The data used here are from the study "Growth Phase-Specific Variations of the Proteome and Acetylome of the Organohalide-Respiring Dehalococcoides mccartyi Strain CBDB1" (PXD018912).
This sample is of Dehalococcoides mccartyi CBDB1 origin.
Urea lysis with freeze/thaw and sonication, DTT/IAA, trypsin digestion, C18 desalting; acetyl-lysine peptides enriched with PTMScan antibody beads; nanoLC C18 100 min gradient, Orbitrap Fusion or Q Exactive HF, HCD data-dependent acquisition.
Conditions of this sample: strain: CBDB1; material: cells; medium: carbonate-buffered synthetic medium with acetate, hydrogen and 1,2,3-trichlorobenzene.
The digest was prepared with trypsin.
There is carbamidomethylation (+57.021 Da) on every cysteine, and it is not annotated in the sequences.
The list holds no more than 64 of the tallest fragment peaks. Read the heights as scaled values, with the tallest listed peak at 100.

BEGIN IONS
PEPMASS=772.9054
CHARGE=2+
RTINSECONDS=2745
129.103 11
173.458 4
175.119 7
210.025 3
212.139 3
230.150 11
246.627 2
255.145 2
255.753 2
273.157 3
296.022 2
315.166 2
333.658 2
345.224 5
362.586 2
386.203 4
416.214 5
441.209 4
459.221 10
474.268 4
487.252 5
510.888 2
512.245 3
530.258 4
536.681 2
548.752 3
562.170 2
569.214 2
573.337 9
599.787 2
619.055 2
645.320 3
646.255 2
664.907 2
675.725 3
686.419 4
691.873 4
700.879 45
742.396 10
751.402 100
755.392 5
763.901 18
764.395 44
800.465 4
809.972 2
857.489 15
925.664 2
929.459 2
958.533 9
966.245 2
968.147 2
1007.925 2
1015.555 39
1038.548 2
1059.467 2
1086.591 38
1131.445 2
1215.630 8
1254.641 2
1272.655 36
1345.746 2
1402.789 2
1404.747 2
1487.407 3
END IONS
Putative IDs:
* (carb)-TKGEAGTGNIVEAVR: 0.80
* TK(carb)GEAGTGNIVEAVR: 0.05
Protein's organism: Dehalococcoides mccartyi | Precursor neutral mass: 1543.796 Da
Assignments (top candidate): {"175.119": "y(1)", "255.145": "b(2)-H2O", "273.157": "b(2)", "315.166": "internal-KGE", "345.224": "y(3)", "386.203": "internal-KGEA", "441.209": "b(4)-H2O", "459.221": "b(4)", "474.268": "y(4)", "512.245": "b(5)-H2O", "530.258": "b(5)", "573.337": "y(5)", "686.419": "y(6)", "691.873": "y(14)-H2O^2+", "700.879": "y(14)^2+", "763.901": "prec-H2O^2+", "764.395": "prec-NH3^2+", "800.465": "y(7)", "857.489": "y(8)", "958.533": "y(9)", "1015.555": "y(10)", "1086.591": "y(11)", "1215.630": "y(12)", "1254.641": "y(13)-H2O", "1272.655": "y(13)"}